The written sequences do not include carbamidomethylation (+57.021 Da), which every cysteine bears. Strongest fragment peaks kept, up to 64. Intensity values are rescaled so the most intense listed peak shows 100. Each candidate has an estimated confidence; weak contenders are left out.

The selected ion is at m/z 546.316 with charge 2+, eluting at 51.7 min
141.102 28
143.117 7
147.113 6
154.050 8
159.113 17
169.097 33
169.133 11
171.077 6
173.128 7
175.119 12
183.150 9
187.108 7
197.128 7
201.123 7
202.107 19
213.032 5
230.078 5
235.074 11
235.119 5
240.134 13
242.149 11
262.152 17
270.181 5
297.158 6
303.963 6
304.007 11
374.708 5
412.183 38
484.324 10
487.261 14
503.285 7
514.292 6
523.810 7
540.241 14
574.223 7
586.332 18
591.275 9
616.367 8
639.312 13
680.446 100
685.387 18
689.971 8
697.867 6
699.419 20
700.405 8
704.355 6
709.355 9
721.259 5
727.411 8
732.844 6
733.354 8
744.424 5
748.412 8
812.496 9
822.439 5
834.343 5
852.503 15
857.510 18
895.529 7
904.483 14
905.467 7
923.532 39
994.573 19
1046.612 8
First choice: PAAGDPVPLVR
Match probability: 0.90
Alternative assignments: PAAGDPVPIVR - 0.10
Leucine and isoleucine cannot be told apart here.
Calculated mass: 1090.6135 Da; Explained intensity: 39%; Backbone bonds with an ion: 7 of 10; Residues the ladder does not order: P6-V7, P8-V10
Peak annotations for the first candidate: 175.119 (y(1)), 484.324 (y(4)), 680.446 (y(6)), 852.503 (y(8)), 923.532 (y(9)), 994.573 (y(10)), 169.097 (b(2)), 240.134 (b(3)), 297.158 (b(4)), 412.183 (b(5)), 141.102 (a(2))

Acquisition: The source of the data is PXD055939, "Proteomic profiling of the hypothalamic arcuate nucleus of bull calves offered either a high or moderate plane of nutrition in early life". Sample from Bos taurus. The sample: material: hypothalamic arcuate nucleus. Proteins were proteolysed with trypsin. Fragment spectra were generated by HCD and measured on Q Exactive HF.